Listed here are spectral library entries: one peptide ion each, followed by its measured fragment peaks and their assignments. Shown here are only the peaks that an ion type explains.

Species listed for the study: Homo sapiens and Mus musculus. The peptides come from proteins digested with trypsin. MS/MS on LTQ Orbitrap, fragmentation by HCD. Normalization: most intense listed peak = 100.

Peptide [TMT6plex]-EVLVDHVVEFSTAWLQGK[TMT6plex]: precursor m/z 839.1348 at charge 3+
110.071 (48) imm. H, 120.080 (7) imm. F
159.091 (6) imm. W, 225.098 (4) int. DH-CO
229.118 (3) int. VE, 230.170 (43) intact tag
237.134 (3) int. HV, 253.092 (4) int. DH
258.123 (2) int. AW, 352.161 (4) int. VDH
359.212 (7) b1+, 376.275 (32) y1+
430.285 (3) a2+, 433.296 (26) y2+
452.757 (3) b6-H2O++, 458.280 (15) b2+
461.762 (77) b6++, 511.297 (26) b7++
544.328 (10) y3-NH3+, 560.831 (11) b8++
561.354 (22) y3+, 571.363 (19) b3+
625.351 (16) b9++, 625.852 (18) b9++ iso1
657.410 (2) y4-NH3+, 670.431 (14) b4+
674.438 (21) y4+, 698.886 (2) b10++
699.385 (3) b10++ iso1, 785.458 (100) b5+
828.437 (3) b13++, 860.516 (11) y5+
922.517 (11) b6+, 931.555 (5) y6+
1021.582 (5) b7+, 1119.629 (3) y8+
1120.642 (3) y8+ iso1
Assignment confidence: near certain

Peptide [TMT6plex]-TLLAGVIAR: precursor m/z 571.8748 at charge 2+
112.087 (4) imm. R-NH3, 158.092 (13) y1-NH3+
175.119 (64) y1+, 185.128 (5) int. LA
228.134 (5) int. AGV, 229.129 (17) y2-NH3+
230.170 (38) intact tag, 246.156 (7) y2+
270.181 (2) int. GVI, 303.223 (12) a1+
331.218 (28) b1+, 341.218 (9) int. LAGV
342.213 (9) y3-NH3+, 359.240 (4) y3+
416.307 (7) a2+, 426.291 (2) b2-H2O+
444.302 (26) b2+, 458.308 (2) y4+
498.303 (2) y5-NH3+, 515.330 (10) y5+
529.391 (5) a3+, 557.385 (30) b3+
562.871 (9) parent-H2O++, 586.366 (22) y6+
628.423 (21) b4+, 685.444 (100) b5+
699.450 (25) y7+, 756.517 (20) a6+
784.512 (69) b6+, 812.534 (31) y8+
897.596 (18) b7+, 968.632 (5) b8+
Assignment confidence: near certain